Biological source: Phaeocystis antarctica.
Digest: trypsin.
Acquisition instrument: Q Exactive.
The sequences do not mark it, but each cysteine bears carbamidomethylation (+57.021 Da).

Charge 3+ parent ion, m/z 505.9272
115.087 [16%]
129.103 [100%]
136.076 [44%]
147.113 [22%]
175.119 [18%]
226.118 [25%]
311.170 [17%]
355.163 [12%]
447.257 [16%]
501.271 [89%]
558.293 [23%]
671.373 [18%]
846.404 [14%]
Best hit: KAETQLNETPQEK
Estimated probability: 90%
Other possibilities: none close
PTMs: none | Calculated mass: 1514.7577 Da | Explained intensity: 74% | Cleavages seen: 4 of 12 | Protein: Peptidase M41 domain-containing protein (PANT1444_LOCUS16635, A0A7S0F3W1) | Protein positions: 339-351 | Species: Phaeocystis antarctica | Order not shown by the fragments: K1-Q5, N7-T9, P10-E12
What each peak is: y1-H2O at 129.103, y4 at 501.271, PQ internal at 226.118, b5 at 558.293, y1 at 147.113, b6 at 671.373, b3-H2O at 311.170, PQE internal at 355.163